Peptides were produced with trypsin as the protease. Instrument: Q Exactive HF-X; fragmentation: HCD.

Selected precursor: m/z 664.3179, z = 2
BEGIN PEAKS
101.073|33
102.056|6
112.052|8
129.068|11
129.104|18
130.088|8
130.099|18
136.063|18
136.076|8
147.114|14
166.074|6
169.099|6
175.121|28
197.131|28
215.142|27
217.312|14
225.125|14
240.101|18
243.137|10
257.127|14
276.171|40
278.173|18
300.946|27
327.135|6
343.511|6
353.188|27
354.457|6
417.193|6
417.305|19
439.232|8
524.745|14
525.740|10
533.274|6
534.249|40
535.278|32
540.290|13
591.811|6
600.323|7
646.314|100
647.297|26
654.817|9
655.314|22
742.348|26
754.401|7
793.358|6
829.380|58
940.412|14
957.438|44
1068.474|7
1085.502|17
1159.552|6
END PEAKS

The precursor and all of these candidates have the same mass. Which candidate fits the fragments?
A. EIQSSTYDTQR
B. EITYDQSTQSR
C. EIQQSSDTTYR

C - EIQQSSDTTYR. Series b and y, matched ions: 5 for A, 3 for B and 8 for C.

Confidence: 0.99
Identified fragments:
m/z 175.121: y1
m/z 439.232: y3
m/z 540.290: y4
m/z 655.314: y5
m/z 742.348: y6
m/z 829.380: y7
m/z 957.438: y8
m/z 1085.502: y9
m/z 243.137: b2
m/z 940.412: y8-NH3
m/z 1068.474: y9-NH3
m/z 534.249: y9-H2O^2
m/z 225.125: b2-H2O
m/z 353.188: b3-H2O
m/z 102.056: a1
m/z 215.142: a2
m/z 101.073: Q immonium
m/z 136.076: Y immonium